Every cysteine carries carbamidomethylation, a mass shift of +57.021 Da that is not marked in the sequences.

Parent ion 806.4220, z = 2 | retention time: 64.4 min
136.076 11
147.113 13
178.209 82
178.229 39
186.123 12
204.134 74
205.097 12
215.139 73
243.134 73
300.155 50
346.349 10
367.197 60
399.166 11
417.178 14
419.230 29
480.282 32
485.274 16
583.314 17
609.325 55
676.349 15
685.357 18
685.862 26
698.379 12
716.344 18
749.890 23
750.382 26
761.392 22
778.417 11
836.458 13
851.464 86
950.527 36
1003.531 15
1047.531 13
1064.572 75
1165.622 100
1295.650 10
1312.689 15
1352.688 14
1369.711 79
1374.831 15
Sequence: IEGFTNVK(gg)ELYGK [0.99]
Mods: a diglycine remnant of ubiquitin on K8
Formula: C73H114N18O23
Calculated mass: 1610.8304 Da
Bonds covered: 11 of 12
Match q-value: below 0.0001
Organism: Homo sapiens
Precursor neutral mass: 1610.829 Da
Assigned peaks: {"y1": 147.113, "y2": 204.134, "y3": 367.197, "y4": 480.282, "y5": 609.325, "y6": 851.464, "y7": 950.527, "y8": 1064.572, "y9": 1165.622, "y9++": 583.314, "y10": 1312.689, "y11": 1369.711, "y11++": 685.357, "b2": 243.134, "b3": 300.155, "b8": 1003.531, "y2-H2O": 186.123, "y10-NH3": 1295.650, "y11-NH3": 1352.688, "y11-H2O++": 676.349, "a2": 215.139, "int(GF)": 205.097, "int(K(gg)EL)": 485.274, "imm(Y)": 136.076, "y11++ 13C": 685.862}

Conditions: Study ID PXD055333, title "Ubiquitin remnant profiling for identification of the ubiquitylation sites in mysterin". Material from Homo sapiens was analysed. Sample conditions: strain: HEK293T; material: cells; genotype: mysterin RING finger mutant (H4014N) overexpression; extract: K-ε-GG ubiquitin remnant peptide enrichment. Enzyme: trypsin. Which instrument and fragmentation? Orbitrap Fusion Lumos and HCD.